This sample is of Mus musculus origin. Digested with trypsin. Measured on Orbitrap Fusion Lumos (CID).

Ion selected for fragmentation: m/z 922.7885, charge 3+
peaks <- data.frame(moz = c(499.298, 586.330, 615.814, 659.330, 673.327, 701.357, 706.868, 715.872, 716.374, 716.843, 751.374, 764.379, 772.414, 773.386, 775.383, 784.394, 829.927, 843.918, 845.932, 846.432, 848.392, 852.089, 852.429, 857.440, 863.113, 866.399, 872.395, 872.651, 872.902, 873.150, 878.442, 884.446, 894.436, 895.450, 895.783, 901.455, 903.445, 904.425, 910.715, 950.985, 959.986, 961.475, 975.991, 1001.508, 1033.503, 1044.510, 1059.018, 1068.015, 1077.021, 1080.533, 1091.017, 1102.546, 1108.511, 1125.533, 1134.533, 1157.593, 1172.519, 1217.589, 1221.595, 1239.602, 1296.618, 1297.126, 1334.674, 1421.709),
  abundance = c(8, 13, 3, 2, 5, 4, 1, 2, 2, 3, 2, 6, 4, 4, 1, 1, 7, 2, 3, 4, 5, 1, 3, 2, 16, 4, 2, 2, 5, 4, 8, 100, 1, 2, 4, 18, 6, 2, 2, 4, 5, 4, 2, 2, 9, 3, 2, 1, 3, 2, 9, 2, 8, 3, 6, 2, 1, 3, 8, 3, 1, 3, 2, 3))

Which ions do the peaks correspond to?
- y_4, 499.298
- y_5, 586.330
- y_6, 701.357
- y_7, 848.392
- y_8, 961.475
- y_9, 1108.511
- y_10, 1221.595
- y_11, 1334.674
- y_12, 1421.709
- y_13²⁺, 775.383
- y_14²⁺, 843.918
- y_15²⁺, 894.436
- y_16²⁺, 950.985
- y_23³⁺, 884.446
- b_7, 751.374
- b_8, 866.399
- b_10, 1080.533
- b_11, 1217.589
- b_12²⁺, 673.327
- b_13²⁺, 716.843
- b_14²⁺, 773.386
- b_15²⁺, 829.927
- b_16²⁺, 903.445
- b_17²⁺, 959.986
- b_18²⁺, 1033.503
- b_19²⁺, 1091.017
- b_20²⁺, 1134.533
- b_22²⁺, 1239.602
- b_23²⁺, 1296.618
- y_7-CH4SO, 784.394
- y_9-CH4SO, 1044.510
- y_10-CH4SO, 1157.593
- y_11-NH3²⁺, 659.330
- b_14-H2O²⁺, 764.379
- b_20-H2O²⁺, 1125.533
- precursor-CH4SO³⁺, 901.455
- b_23²⁺ isotope, 1297.126

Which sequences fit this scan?
DPGEVRPDITHQSLLM[Oxidation]LM[Oxidation]DSPLNR (confident, 99%)